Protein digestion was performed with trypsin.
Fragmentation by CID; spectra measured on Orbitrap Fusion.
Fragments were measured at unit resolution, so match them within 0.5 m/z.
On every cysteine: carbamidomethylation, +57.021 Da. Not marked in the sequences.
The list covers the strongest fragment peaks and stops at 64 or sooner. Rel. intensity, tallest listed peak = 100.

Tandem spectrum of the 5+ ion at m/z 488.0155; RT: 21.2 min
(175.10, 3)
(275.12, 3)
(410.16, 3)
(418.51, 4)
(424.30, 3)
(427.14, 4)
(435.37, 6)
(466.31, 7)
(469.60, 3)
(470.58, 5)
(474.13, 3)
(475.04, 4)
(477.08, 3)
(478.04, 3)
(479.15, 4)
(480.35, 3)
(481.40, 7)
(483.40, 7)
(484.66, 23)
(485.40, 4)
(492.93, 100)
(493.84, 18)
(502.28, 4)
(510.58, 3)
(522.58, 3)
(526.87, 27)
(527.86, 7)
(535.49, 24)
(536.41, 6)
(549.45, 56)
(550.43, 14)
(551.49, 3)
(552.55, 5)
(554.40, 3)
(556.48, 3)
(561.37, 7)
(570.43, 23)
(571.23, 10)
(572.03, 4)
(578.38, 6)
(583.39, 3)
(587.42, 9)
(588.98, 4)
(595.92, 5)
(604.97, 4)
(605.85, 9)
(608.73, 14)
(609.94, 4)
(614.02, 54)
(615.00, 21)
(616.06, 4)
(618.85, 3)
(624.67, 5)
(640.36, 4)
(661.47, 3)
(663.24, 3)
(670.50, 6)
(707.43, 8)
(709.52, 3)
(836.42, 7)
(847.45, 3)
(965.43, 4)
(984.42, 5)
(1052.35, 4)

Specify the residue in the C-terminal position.
It is arginine (R).

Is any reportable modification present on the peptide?
Modifications to report: none.

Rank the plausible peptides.
HHQVHDDDLLSSSEEECKDR - very high

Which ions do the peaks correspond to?
175.10: y1, 578.38: y4, 707.43: y5, 836.42: y6, 965.43: y7, 526.87: y8++, 570.43: y9++, 614.02: y10++, 670.50: y11++, 275.12: b2, 502.28: b4, 984.42: b8, 492.93: b8++, 549.45: b9++, 605.85: b10++, 484.66: p-H2O^5

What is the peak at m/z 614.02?
m/z 614.02: y10++, the last 10 residues (SSSEEECKDR), charge 2+.

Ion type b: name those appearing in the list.
b2, b4, b8, b9 and b10.